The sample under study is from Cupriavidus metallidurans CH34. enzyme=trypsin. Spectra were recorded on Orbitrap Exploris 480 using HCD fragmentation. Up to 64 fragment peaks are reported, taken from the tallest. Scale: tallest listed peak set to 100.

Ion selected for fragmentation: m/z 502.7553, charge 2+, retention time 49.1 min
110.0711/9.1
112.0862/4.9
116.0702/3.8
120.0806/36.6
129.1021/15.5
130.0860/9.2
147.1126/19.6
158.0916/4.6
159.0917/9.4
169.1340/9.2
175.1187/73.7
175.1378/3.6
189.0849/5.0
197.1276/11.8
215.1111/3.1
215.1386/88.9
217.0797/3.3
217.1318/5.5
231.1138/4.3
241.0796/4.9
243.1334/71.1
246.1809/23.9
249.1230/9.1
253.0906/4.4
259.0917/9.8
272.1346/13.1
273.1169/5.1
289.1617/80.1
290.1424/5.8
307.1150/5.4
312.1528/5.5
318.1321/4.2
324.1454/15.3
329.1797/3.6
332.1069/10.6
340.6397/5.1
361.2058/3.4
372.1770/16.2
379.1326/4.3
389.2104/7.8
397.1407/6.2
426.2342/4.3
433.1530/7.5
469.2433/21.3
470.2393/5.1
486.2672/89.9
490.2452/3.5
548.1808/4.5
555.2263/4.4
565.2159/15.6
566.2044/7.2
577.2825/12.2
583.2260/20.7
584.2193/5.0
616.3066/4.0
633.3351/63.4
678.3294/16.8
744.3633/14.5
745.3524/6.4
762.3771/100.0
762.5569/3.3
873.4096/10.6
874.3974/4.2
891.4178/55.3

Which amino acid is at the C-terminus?
R, that is, arginine.

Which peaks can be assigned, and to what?
175.12 (y1), 290.14 (y2), 389.21 (y3), 486.27 (y4), 633.34 (y5), 762.38 (y6), 891.42 (y7), 243.13 (b2), 372.18 (b3), 158.09 (y1-NH3), 272.13 (y2-H2O), 273.12 (y2-NH3), 469.24 (y4-NH3), 744.36 (y6-H2O), 745.35 (y6-NH3), 873.41 (y7-H2O), 874.40 (y7-NH3), 215.14 (a2), 169.13 (internal PV-CO), 197.13 (internal PV), 241.08 (internal EE-H2O), 259.09 (internal EE), 312.15 (internal PVD), 112.09 (imm(R-NH3)), 120.08 (imm(F))

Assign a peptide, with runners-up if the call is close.
IEEFPVDR
Confidence: almost certain, 99%
Looks chimeric with: WHDGSPFTSEDVK, 3+, precursor 502.23. Ions: 147.11 (y1), 246.18 (y2), 324.15 (b2), 361.21 (y3), 577.28 (y5), 583.23 (b5), 678.33 (y6)